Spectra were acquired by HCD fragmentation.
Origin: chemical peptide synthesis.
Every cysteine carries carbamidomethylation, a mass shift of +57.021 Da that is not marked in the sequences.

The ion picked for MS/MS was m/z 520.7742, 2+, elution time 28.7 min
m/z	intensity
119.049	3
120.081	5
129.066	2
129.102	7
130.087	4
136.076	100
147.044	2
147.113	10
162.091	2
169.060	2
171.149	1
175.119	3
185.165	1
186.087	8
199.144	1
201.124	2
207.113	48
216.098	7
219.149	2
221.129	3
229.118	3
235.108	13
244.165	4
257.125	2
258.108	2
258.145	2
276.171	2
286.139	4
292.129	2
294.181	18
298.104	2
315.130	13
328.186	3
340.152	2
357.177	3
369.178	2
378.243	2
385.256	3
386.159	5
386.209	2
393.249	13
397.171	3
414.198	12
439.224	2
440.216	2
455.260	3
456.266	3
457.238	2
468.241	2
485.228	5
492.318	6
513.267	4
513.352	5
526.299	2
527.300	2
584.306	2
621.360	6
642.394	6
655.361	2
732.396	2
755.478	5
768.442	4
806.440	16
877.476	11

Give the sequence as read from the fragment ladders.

A precursor at m/z 520.7742 with charge 2+ means a neutral mass of 1039.534 Da.

y series, read from the C-terminus, starting from water plus a proton (19.018):
y1 147.113: +128.095 = K
y2 294.181: +147.068 = F
y3 393.249: +99.068 = V
y4 492.318: +99.069 = V
y5 621.360: +129.042 = E
y7 806.440: +185.080 = tentatively A + N, or G + Q, order unknown
y8 877.476: +71.036 = A
Remaining mass between the last y ion and MH+: 163.07 = Y

Here is the b series, read from the N-terminus and starting from a proton (1.007):
b2 235.108: +234.101 = tentatively A + Y, or F + S, or H + P, order unknown
b3 292.129: +57.021 = G

From b 292.129, y 621.360 and the neutral mass: 128.06 = Q

The peptide YAGQEVVFK is the match, with a theoretical mass of 1039.534 Da.

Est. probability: 99%
Peak assignments: imm Y at 136.076, a2 at 207.113, y2 at 294.181, y7 at 806.440, b2 at 235.108, y3 at 393.249, int(GQE) at 315.130, int(GQEV) at 414.198, y8 at 877.476, y1 at 147.113, int(GQ) at 186.087, y1-H2O at 129.102, y4 at 492.318, y5 at 621.360, imm F at 120.081, y1-NH3 at 130.087, int(EV) at 229.118, int(QEV) at 357.177, int(EVV) at 328.186, y2-H2O at 276.171, int(AGQ) at 257.125, int(QE) at 258.108, b3 at 292.129, int(EV-CO) at 201.124, int(AG) at 129.066, y6-NH3 at 732.396, int(VV-CO) at 171.149, int(VV) at 199.144